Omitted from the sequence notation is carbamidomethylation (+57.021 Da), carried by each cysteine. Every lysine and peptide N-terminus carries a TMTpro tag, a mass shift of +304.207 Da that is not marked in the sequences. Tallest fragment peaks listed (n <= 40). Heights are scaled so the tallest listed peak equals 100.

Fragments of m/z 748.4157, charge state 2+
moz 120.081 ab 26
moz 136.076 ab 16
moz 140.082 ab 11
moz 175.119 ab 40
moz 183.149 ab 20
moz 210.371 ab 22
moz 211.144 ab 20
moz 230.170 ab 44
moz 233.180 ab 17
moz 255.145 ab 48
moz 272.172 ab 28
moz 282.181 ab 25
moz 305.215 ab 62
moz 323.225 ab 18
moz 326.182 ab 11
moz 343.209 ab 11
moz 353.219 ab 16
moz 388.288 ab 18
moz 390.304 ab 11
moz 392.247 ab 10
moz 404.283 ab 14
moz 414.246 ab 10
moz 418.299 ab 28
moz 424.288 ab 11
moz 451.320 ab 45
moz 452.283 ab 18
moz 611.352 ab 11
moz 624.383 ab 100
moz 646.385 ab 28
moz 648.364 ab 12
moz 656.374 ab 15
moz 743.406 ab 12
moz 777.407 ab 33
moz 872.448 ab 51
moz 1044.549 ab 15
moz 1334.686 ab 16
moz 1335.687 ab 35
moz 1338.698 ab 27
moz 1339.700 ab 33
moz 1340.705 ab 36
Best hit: FGFSEPLAAPR
Confidence: very strong
PTMs: only the fixed ones
Elemental formula: C64[13C]7H107N15[15N]2O18
Error: +0.9 ppm
Share of listed intensity explained: 49%
Backbone bonds with an ion: 8 of 10
Protein: Ubiquitin-like modifier-activating enzyme 1 (Uba1, Q5U300)
Taxon: Rattus norvegicus
Termini: one end was not made by the enzyme
Order not fixed by the main ion series: G2-F3, P6-L7
Ions assigned:
| m/z | ion |
|---|---|
| 624.383 | y(6) |
| 305.215 | intact tag |
| 872.448 | b(5) |
| 255.145 | y(2)-NH3 |
| 175.119 | y(1) |
| 272.172 | y(2) |
| 120.081 | imm(F) |
| 282.181 | PLA internal |
| 452.283 | b(1) |
| 353.219 | PLAA internal |
| 1044.549 | y(10) |
| 656.374 | b(3) |
| 743.406 | b(4) |
| 326.182 | y(3)-NH3 |
| 343.209 | y(3) |
| 424.288 | a(1) |
| 414.246 | y(4) |

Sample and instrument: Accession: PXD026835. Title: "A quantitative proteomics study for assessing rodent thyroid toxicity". In terms of species, the sample is from Rattus norvegicus. Tissue lysed in RIPA buffer with inhibitors; SP3 digestion with trypsin; TMTpro 16-plex labelling; two fractions; nano-LC (UltiMate 3000, NanoMate ESI) on Q Exactive HF, top-15 data-dependent acquisition. The sample: strain: Wistar (RjHan:WI), male; material: liver; fraction: 1. The digesting enzyme was trypsin. Which instrument and fragmentation? Q Exactive HF and HCD.